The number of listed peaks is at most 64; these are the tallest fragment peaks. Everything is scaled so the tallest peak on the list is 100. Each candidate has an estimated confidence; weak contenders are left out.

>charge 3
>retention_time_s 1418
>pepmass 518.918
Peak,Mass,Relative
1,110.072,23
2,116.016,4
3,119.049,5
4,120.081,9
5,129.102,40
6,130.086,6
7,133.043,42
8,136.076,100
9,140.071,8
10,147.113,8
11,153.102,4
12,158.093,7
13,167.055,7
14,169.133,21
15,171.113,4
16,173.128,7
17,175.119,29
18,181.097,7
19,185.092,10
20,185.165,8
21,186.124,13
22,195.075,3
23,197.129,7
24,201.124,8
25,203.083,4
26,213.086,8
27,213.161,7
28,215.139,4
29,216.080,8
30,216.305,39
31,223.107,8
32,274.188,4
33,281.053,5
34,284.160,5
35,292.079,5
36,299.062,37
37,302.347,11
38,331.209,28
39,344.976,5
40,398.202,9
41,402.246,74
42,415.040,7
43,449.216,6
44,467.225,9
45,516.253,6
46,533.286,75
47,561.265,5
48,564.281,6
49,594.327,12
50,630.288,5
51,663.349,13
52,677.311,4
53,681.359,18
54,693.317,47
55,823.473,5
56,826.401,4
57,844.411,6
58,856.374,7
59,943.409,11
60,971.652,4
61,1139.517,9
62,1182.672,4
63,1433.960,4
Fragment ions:
175.119  y1 +R
274.188  y2 +V
331.209  y3 +G
402.246  y4 +A
533.286  y5 +M
693.317  y6 +C(cam)
856.374  y7 +Y
943.409  y8 +S
1139.517  y10 +PV
158.093  y1-NH3
516.253  y5-NH3
561.265  y10-H2O^2
213.086  b2-H2O
398.202  b4-H2O
594.327  b6-H2O
681.359  b7-H2O
844.411  b8-H2O
169.133  int PV-CO
186.124  int GK
197.129  int PV
203.083  int MA
284.160  int PVS
292.079  int C(cam)M
133.043  imm C(cam)
136.076  imm Y
Call: ETGKPVSYC(cam)MAGVR
Conf.: secure
Mods: carbamidomethylation on C9
Molecular formula: C65H107N19O21S2
Calculated monoisotopic mass: 1553.7330 Da
Bonds covered: 9 of 13
Residues the ladder does not order: E1-K4, P5-V6

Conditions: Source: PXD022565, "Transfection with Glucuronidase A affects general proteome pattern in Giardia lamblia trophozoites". Source organism: Giardia duodenalis assemblage B. Sample details: strain: WBC6; material: trophozoites; genotype: wild type (untransfected); medium: modified TYI-S-33. Enzymatic digestion was performed using trypsin. The measurements used Q Exactive HF as the mass spectrometer and HCD for fragmentation.